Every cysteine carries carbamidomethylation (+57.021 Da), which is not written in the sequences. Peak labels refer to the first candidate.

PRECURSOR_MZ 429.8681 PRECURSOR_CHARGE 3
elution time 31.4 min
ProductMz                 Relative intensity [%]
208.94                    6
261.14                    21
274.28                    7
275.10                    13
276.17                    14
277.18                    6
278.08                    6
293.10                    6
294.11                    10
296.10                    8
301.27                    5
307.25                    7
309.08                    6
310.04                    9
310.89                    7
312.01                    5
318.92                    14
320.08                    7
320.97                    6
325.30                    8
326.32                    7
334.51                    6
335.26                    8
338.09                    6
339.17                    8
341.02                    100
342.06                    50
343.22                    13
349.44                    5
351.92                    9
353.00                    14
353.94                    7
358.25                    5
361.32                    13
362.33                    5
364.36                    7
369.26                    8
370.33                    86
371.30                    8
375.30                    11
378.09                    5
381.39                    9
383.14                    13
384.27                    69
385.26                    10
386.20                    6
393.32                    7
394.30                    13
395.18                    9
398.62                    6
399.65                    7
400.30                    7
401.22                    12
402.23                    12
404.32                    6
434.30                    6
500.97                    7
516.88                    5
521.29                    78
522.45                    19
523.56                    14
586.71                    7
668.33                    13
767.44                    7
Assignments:
* 274.28 = y2
* 434.30 = y3
* 521.29 = y4
* 261.14 = y4++
* 668.33 = b6
* 767.44 = b7
* 384.27 = b7++
* 375.30 = b7-H2O++
* 522.45 = y4 M+1
First choice: GAHTDWVSCVR
ID confidence: 90%
Other possibilities: none
Mods: only the fixed ones; Chemical formula: C54H82N18O17S; Monoisotopic mass: 1286.5826 Da; Intensity explained: 26%; Bond coverage: 4 of 10; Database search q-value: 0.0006; Protein match: Activated protein kinase C receptor homolog (TCDM_07871, V5BDQ2); Position in protein: 149-159; Species: Trypanosoma cruzi; Precursor neutral mass: 1286.582 Da; Order taken from the database: G1-W6, V10-R11

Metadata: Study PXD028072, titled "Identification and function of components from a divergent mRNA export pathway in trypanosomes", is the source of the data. Sample: Trypanosoma cruzi Dm28c. Recorded for this sample: strain: Dm28c; genotype: wild type. The peptides come from proteins digested with trypsin. These spectra were measured on LTQ Orbitrap XL ETD. Fragment m/z values are accurate only to about 0.5.